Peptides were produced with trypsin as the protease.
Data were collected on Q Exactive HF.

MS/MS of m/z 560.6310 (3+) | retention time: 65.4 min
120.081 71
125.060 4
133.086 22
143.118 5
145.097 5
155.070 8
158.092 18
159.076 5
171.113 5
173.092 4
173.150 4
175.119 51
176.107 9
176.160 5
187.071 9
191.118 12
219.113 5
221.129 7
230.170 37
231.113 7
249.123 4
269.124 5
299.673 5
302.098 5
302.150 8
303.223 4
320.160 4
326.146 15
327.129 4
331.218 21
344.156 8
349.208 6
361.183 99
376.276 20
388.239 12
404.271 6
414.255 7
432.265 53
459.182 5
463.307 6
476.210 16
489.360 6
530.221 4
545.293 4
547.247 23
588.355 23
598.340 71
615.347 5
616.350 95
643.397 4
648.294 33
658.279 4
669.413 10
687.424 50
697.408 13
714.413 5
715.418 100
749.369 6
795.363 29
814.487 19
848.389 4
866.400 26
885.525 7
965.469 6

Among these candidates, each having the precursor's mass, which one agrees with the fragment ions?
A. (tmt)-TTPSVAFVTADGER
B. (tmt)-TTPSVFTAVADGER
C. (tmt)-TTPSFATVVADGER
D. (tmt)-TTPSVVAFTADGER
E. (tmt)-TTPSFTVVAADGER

Answer D: (tmt)-TTPSVVAFTADGER. The counts of b and y ions that match are 10 for A, 9 for B, 7 for C, 14 for D and 7 for E.

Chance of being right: 99%
Ions assigned: {"b5": 715.418, "y3": 361.183, "b4": 616.350, "immonium F": 120.081, "b4-18": 598.340, "b2": 432.265, "y1": 175.119, "a5": 687.424, "cleaved tag": 230.170, "y6": 648.294, "y7": 795.363, "y8": 866.400, "a4": 588.355, "y5": 547.247, "b1": 331.218, "b6": 814.487, "y1-17": 158.092, "y4": 476.210, "b5-18": 697.408, "int(AF-28)": 191.118, "int(AD)": 187.071, "y3-17": 344.156, "int(AFT-18)": 302.150, "int(FT-28)": 221.129, "b2-18": 414.255, "int(FT-18)": 231.113, "b7": 885.525, "y9": 965.469, "a2": 404.271, "int(TA-28)": 145.097, "int(VA)": 171.113, "int(AD-28)": 159.076, "int(VA-28)": 143.118, "y4-17": 459.182, "int(AF)": 219.113, "int(DGE)": 302.098, "a1": 303.223, "y5-17": 530.221, "y8-18": 848.389, "int(TA)": 173.092, "int(FT)": 249.123, "int(AFT)": 320.160}